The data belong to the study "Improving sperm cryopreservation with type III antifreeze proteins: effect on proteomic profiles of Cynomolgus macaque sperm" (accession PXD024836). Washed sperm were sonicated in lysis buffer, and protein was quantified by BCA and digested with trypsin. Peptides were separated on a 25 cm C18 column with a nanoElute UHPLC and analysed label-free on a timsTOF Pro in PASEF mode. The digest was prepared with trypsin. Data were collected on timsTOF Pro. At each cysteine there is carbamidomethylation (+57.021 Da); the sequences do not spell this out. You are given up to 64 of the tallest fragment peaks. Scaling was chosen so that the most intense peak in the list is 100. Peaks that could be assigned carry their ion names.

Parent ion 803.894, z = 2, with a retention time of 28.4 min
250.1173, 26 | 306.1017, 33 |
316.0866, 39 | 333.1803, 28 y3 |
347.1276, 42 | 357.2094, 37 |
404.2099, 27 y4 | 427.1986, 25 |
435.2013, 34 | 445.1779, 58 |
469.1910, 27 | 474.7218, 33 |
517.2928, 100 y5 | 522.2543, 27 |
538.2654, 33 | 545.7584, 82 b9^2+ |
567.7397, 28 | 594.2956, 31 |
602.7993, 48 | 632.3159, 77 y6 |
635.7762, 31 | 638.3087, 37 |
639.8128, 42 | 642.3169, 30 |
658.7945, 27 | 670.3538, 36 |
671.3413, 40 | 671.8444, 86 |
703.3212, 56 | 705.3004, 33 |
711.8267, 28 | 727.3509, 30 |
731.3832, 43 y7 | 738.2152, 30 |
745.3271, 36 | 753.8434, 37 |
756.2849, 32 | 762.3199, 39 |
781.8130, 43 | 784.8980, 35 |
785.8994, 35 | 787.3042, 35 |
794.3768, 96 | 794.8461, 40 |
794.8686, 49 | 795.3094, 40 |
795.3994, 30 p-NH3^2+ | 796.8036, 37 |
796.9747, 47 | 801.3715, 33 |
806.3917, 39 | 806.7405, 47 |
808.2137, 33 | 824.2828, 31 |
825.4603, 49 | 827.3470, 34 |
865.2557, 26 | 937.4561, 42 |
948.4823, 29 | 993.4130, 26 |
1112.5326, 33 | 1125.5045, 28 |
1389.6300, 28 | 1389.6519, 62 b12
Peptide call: LTDRENFVDIADAK (90%)
PTMs: none
Calculated mass: 1605.7999 Da
Cleavages seen: 6 of 13
Precursor neutral mass: 1605.773 Da
Order not fixed by the main ion series: L1-F7, A13-K14